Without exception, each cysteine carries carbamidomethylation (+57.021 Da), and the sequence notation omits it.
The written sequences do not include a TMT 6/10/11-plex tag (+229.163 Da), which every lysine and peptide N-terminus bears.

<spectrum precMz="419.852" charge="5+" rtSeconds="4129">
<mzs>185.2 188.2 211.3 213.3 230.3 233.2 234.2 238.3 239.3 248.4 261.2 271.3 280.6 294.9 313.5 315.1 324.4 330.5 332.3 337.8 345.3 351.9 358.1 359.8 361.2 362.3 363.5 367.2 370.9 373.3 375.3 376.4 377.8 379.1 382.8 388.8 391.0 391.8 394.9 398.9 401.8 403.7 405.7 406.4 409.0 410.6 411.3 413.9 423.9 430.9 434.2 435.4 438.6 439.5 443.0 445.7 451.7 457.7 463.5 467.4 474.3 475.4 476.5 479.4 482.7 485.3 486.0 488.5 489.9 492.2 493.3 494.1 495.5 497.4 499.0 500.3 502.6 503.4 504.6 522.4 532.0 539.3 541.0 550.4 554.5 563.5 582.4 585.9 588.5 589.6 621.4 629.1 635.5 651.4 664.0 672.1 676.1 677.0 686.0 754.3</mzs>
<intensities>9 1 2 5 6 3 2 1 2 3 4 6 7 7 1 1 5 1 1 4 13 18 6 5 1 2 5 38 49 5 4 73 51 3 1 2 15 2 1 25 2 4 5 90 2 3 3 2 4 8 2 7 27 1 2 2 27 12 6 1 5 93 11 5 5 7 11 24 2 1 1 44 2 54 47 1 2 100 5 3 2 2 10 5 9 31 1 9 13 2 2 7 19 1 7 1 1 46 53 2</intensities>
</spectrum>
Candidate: DKHMEAVTHLVK (99%)
Modifications: only the fixed ones; Calculated monoisotopic mass: 2094.2228 Da; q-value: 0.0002; Protein match: V-type proton ATPase subunit D 1 (PAPYR_7189, A0ABQ8UDL9); Position in protein: 124-135; Taxon: Paratrimastix pyriformis; Precursor neutral mass: 2094.224 Da
Peak assignments: 345.3 (b1), 351.9 (b2^2+), 376.4 (y1), 391.0 (b6^3+), 475.4 (y2), 476.5 (y2 M+1), 486.0 (b4^2+), 499.0 (y7^2+), 503.4 (b9^3+), 554.5 (y8-18^2+), 563.5 (y8^2+), 585.9 (b6^2+), 588.5 (y3), 589.6 (y3 M+1), 635.5 (b7^2+), 686.0 (b8^2+)

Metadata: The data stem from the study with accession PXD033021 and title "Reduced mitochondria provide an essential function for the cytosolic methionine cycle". Sample: Paratrimastix pyriformis. The proteins underwent trypsin digestion. Peptides were fragmented with CID and the spectra were recorded on Orbitrap Fusion. Fragment m/z values are accurate only to about 0.5.